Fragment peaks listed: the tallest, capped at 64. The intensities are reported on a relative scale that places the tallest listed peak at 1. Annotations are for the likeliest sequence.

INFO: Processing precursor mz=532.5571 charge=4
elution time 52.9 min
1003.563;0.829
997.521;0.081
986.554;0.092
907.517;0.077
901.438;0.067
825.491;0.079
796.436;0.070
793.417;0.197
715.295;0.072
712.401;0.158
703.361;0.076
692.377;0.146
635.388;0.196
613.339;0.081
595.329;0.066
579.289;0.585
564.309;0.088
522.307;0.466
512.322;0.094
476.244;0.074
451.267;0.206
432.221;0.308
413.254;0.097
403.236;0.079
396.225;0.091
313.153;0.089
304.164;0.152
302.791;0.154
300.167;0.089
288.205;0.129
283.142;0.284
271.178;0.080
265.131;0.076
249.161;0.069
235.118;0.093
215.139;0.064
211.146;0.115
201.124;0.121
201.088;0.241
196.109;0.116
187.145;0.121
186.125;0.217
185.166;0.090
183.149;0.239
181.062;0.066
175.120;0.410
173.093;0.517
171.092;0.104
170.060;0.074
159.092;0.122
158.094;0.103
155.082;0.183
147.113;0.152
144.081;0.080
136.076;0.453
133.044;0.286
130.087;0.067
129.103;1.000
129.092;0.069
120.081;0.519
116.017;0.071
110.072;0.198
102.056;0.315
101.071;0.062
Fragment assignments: 175.120: y1, 304.164: y2, 432.221: y3, 579.289: y4, 692.377: y5, 793.417: y6, 1003.563: y8, 201.088: b2, 613.339: b6, 712.401: b7, 825.491: b8, 413.254: b8++, 158.094: y1-NH3, 986.554: y8-NH3, 595.329: b6-H2O, 173.093: a2, 300.167: internal-NGK, 101.071: Q immonium, 102.056: E immonium, 120.081: F immonium
Peptide candidates:
1) AENGKLVINGKPITIFQER - 99%
Monoisotopic mass: 2126.1848 Da; Mass error: +6.8 ppm; Explained intensity: 43%; Bond coverage: 11 of 18

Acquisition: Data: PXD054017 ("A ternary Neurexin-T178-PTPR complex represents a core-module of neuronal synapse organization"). The study's record names Mus musculus and Rattus norvegicus. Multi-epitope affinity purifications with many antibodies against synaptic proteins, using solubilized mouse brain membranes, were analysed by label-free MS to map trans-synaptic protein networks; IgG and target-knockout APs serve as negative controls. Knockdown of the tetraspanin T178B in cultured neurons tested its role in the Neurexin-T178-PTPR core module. Proteins were digested with trypsin. Fragmentation = HCD.